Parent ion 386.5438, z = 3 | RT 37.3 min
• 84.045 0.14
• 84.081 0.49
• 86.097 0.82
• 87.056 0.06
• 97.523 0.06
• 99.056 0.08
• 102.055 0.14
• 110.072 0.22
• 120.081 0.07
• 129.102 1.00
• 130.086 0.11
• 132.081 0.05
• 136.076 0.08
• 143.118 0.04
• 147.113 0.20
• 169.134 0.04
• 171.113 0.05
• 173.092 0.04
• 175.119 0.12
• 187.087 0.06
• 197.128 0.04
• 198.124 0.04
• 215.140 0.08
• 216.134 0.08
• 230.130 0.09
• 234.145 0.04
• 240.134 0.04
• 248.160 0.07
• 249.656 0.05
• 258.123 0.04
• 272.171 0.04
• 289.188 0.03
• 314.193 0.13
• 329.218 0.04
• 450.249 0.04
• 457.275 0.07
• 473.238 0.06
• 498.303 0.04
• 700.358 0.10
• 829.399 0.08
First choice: SKIESDLHTK
Probability: 0.99
Theoretical neutral mass: 1156.6088 Da | Precursor mass error: +0.7 ppm | Share of listed intensity explained: 71% | Bond coverage: 6 of 9 | Protein: UBA domain-containing protein (At1g04850, A0A178W2G7) | Residues: 54-63 | Residues the ladder does not order: S1-K2, S5-D6, L7-H8
Explained peaks:
• 84.045 0.14 imm. E-H2O
• 84.081 0.49 imm. K-NH3
• 86.097 0.82 imm. L/I
• 87.056 0.06 ?
• 97.523 0.06 ?
• 99.056 0.08 ?
• 102.055 0.14 imm. E
• 110.072 0.22 imm. H
• 120.081 0.07 ?
• 129.102 1.00 y1-H2O
• 130.086 0.11 y1-NH3
• 132.081 0.05 ?
• 136.076 0.08 ?
• 143.118 0.04 ?
• 147.113 0.20 y1
• 169.134 0.04 ?
• 171.113 0.05 ?
• 173.092 0.04 ?
• 175.119 0.12 ?
• 187.087 0.06 ?
• 197.128 0.04 ?
• 198.124 0.04 b2-H2O
• 215.140 0.08 ?
• 216.134 0.08 b2
• 230.130 0.09 ?
• 234.145 0.04 ?
• 240.134 0.04 ?
• 248.160 0.07 y2
• 249.656 0.05 y4^2
• 258.123 0.04 ?
• 272.171 0.04 ?
• 289.188 0.03 ?
• 314.193 0.13 ?
• 329.218 0.04 b3
• 450.249 0.04 ?
• 457.275 0.07 ?
• 473.238 0.06 ?
• 498.303 0.04 y4
• 700.358 0.10 y6
• 829.399 0.08 y7

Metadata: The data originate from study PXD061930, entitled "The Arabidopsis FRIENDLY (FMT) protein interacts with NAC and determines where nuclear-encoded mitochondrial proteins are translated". Species of origin: Arabidopsis thaliana. Conditions of this sample: material: seedlings; time: 8 days growth, 6 h biotin labelling; medium: liquid medium; extract: streptavidin-purified biotinylated proteins, on-bead trypsin digest. Protease for the digest: trypsin. The data come from Q Exactive Plus.